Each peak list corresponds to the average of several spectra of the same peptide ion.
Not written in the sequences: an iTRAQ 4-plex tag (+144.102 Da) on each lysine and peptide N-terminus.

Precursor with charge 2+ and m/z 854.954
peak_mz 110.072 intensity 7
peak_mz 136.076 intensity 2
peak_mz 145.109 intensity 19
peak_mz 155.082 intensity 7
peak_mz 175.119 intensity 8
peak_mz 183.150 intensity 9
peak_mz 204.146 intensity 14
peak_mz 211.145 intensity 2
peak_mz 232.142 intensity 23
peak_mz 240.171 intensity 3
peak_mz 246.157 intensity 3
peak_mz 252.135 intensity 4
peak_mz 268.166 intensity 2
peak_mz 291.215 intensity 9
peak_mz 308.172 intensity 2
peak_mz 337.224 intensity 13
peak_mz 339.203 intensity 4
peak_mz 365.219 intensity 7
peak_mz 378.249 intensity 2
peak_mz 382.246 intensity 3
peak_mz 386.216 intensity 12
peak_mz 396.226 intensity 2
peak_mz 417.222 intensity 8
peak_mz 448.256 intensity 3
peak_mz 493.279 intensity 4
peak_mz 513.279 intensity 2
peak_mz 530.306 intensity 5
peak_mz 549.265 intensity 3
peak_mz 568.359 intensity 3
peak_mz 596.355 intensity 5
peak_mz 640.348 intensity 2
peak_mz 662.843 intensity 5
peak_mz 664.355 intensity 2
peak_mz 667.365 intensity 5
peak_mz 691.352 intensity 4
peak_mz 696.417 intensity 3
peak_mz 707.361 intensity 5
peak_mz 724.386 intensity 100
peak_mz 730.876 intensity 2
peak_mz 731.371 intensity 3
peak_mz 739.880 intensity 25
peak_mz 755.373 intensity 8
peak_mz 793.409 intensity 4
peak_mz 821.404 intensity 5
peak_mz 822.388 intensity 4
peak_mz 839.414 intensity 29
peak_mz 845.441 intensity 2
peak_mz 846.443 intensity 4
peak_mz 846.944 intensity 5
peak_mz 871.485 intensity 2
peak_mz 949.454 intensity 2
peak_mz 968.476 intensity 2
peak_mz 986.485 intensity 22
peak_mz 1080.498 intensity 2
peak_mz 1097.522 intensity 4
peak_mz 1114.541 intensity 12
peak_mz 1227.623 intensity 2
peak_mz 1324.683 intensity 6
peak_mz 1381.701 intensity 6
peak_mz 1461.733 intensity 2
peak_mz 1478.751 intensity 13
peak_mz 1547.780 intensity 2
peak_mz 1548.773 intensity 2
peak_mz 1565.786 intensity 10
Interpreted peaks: immonium H at 110.07, whole tag at 145.11, int. PG at 155.08, y1+ at 175.12, int. PI-CO at 183.15, a1+ at 204.15, int. PI at 211.15, b1+ at 232.14, y2+ at 246.16, int. PGP at 252.14, int. GPI at 268.17, int. GHL at 308.17, int. PIQ at 339.20, int. PGPI at 365.22, b3+ at 386.22, int. GPIQ at 396.23, y4+ at 417.22, int. PGPIQ at 493.28, y5-NH3+ at 513.28, y5+ at 530.31, a5+ at 568.36, b5+ at 596.36, int. PGPIQF at 640.35, y6+ at 667.37, y14-NH3++ at 730.88, y14-NH3++ iso1 at 731.37, y8-NH3+ at 821.40, p-NH3++ at 846.44, p-NH3++ iso1 at 846.94, b7+ at 871.49
Sequence: SPGPIQFNGHLGNAR (prob. 99%)
PTMs: only the fixed ones
Chemical formula: C72[13C]3H117N24[15N]O21
Intensity explained: 37%
Cleavages seen: 9 of 14
Residues the ladder does not order: P2-G3, P4-I5, Q6-F7, N8-G9, G12-N13

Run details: Sampled organism(s): Plasmodium falciparum. Dissociation method: HCD.